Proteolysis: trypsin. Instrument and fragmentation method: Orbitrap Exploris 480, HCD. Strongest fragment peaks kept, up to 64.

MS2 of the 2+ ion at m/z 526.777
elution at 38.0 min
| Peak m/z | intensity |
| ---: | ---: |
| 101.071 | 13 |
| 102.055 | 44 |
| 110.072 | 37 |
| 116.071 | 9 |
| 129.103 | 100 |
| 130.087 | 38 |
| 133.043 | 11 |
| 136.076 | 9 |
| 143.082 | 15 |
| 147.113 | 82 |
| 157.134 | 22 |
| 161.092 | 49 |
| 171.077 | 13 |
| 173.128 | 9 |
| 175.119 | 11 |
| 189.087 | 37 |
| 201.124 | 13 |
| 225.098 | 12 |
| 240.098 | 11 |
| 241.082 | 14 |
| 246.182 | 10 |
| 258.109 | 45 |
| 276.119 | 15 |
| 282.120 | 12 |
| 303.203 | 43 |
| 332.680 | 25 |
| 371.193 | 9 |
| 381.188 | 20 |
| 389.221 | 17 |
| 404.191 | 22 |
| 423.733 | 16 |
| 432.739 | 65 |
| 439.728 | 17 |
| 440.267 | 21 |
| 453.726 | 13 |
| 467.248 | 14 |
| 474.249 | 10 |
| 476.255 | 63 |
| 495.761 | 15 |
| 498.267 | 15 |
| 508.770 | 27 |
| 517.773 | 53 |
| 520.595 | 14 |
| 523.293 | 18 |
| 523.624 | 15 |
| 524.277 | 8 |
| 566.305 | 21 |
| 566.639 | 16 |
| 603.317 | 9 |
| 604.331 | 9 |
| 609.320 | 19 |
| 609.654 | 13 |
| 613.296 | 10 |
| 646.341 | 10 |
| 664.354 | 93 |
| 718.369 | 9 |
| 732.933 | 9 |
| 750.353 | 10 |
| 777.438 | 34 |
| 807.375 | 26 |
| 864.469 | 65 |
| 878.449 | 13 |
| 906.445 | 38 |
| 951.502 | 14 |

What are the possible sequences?
TSSLHSHGVK 0.99

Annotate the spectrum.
{"Imm-H": 110.072, "y1-H2O": 129.103, "y1-NH3": 130.087, "y1": 147.113, "a2": 161.092, "b2-H2O": 171.077, "internal SL-CO": 173.128, "b2": 189.087, "internal SL": 201.124, "internal HS": 225.098, "y2": 246.182, "b3-H2O": 258.109, "b3": 276.119, "internal SHG": 282.120, "y3": 303.203, "y6++": 332.680, "b4-H2O": 371.193, "internal SHGV": 381.188, "y7++": 389.221, "b8++": 404.191, "y8-H2O++": 423.733, "y8++": 432.739, "y4": 440.267, "b9++": 453.726, "y9-H2O++": 467.248, "y9++": 476.255, "p-H2O++": 517.773, "b6": 613.296, "y6-H2O": 646.341, "y6": 664.354, "b7": 750.353, "y7": 777.438, "b8": 807.375, "y8": 864.469, "a9": 878.449, "b9": 906.445, "y9": 951.502}